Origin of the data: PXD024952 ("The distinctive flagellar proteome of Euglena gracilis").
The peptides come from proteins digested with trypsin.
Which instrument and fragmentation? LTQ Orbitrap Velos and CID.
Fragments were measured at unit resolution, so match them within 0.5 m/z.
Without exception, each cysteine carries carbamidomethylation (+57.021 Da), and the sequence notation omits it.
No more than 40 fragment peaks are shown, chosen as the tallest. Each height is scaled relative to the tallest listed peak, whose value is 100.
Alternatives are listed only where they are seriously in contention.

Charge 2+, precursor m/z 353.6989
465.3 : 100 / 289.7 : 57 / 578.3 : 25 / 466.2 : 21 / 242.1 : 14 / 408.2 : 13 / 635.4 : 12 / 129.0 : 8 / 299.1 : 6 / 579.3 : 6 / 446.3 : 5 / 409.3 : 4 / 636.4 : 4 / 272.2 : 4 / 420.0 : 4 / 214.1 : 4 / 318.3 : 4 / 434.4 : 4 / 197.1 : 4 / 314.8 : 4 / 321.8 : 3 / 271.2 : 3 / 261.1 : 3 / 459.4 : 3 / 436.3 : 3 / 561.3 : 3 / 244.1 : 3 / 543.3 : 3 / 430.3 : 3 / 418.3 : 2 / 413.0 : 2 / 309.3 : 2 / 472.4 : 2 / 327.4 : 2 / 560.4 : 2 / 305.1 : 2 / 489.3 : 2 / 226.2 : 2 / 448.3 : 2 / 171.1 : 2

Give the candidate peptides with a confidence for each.
AGIGFNK (confidence 0.99)

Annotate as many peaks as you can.
- y2, 261.1
- y3, 408.2
- y4, 465.3
- y5, 578.3
- y5^2+, 289.7
- y6, 635.4
- b2, 129.0
- b3, 242.1
- b5, 446.3
- y2-17, 244.1
- y4-17, 448.3
- y5-17, 561.3
- b6-17, 543.3
- a3, 214.1
- a4, 271.2
- y3 13C, 409.3
- y4 13C, 466.2
- y5 13C, 579.3
- y6 13C, 636.4

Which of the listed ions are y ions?
y2, y3, y4, y5 and y6.

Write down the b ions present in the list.
b2, b3 and b5.